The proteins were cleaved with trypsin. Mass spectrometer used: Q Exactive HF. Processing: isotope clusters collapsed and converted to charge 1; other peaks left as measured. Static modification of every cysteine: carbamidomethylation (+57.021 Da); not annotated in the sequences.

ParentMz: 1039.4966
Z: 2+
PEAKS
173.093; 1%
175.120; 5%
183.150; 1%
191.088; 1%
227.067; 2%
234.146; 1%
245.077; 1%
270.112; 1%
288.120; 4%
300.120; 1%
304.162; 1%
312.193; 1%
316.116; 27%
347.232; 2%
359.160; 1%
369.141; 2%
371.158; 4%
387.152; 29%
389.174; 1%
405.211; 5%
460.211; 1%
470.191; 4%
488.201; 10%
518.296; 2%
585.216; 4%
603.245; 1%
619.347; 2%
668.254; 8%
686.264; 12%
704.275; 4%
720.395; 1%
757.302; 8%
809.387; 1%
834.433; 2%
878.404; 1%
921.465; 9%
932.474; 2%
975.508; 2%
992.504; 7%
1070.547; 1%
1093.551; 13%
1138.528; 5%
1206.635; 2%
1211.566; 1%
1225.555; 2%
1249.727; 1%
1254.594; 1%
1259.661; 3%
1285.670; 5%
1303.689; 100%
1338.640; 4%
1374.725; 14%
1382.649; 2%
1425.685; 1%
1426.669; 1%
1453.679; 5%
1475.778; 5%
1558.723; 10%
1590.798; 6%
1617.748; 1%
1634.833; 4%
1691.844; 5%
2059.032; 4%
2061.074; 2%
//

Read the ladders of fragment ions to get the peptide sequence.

For the precursor at m/z 1039.4966 in charge state 2+, the neutral mass is 2076.979 Da.

Reading from the C-terminal end, the y series starts at water plus a proton (19.018):
y1 175.120: +156.102 = R
y2 304.162: +129.042 = E
y3 405.211: +101.049 = T
y4 518.296: +113.085 = L/I
y5 619.347: +101.051 = T
y6 720.395: +101.048 = T
y7 834.433: +114.038 = N
y8 921.465: +87.032 = S
y9 992.504: +71.039 = A
y10 1093.551: +101.047 = T
y11 1206.635: +113.084 = L/I
y12 1303.689: +97.054 = P
y13 1374.725: +71.036 = A
y14 1475.778: +101.053 = T
y15 1590.798: +115.020 = D
y16 1691.844: +101.046 = T
Step from the final y ion to the whole peptide (MH+): 386.14 = a gap that this step does not resolve

b series read N-terminus first; origin at a proton (1.007):
b2 245.077: +244.070 = possibly D + E, or M(+15.99) + P (order not shown)
b3 316.116: +71.039 = A
b4 387.152: +71.036 = A
b5 488.201: +101.049 = T
b7 704.275: +216.074 = possibly D + T, or E + S (order not shown)

Putting the steps together: (244.070 Da)AATDTAPLTASNTTLTER. This is not a full sequence. Mass does not tell L from I, so L stands for either.

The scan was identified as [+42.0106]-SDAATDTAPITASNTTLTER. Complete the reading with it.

The gap of 244.070 is [+42.0106]-SD, calculated 244.070.
The whole peptide comes to 2076.981 Da, against 2076.979 measured.

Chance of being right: 99%
Peak identities:
175.120 y1+
304.162 y2+
405.211 y3+
518.296 y4+
619.347 y5+
720.395 y6+
834.433 y7+
921.465 y8+
992.504 y9+
1093.551 y10+
1206.635 y11+
1303.689 y12+
1374.725 y13+
1475.778 y14+
1590.798 y15+
1691.844 y16+
245.077 b2+
316.116 b3+
387.152 b4+
488.201 b5+
704.275 b7+
1285.670 y12-H2O+
227.067 b2-H2O+
369.141 b4-H2O+
470.191 b5-H2O+
585.216 b6-H2O+
686.264 b7-H2O+
757.302 b8-H2O+
288.120 a3+
359.160 a4+
173.093 int AT
312.193 int PIT